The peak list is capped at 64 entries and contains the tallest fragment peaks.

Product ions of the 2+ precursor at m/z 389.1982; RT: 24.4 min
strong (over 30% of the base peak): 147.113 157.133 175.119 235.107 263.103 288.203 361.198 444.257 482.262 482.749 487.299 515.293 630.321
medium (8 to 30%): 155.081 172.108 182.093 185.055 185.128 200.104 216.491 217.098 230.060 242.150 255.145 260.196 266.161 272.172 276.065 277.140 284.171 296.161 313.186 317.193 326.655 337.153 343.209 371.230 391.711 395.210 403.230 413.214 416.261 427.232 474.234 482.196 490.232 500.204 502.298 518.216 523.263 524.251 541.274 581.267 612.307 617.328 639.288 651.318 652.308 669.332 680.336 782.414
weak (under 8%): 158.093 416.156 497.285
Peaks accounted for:
ion	m/z
y1-NH3	158.093
y1	175.119
a2	235.107
y2-NH3	255.145
b2	263.103
y2	272.172
y3	343.209
y4-NH3	427.232
y4	444.257
y5-H2O	497.285
y5	515.293
y6-H2O	612.307
y6	630.321
Possible sequences:
1. FDATAPR | confident, 99%
PTMs: none | Elemental formula: C34H52N10O11 | Precursor mass error: +0.2 ppm | Matched intensity: 27% | Bond coverage: 6 of 6 | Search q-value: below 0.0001 | Protein: Galactosylgalactosylxylosylprotein 3-beta-glucuronosyltransferase (B3GAT3, A0A3Q1LG25) | Protein positions: 301-307 | Taxon: Bos taurus | Measured neutral mass: 776.382 Da
Apparently also in the isolation window: SEHQVVAVAAR (3+, m/z 389.55): y3 317.193, y4 416.261, y5 487.299, b5 581.267, b6 680.336

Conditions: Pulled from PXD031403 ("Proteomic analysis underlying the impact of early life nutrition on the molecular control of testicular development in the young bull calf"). Source organism: Bos taurus. Proteins were subjected to digestion with trypsin. Note that the data were acquired on Q Exactive with HCD fragmentation.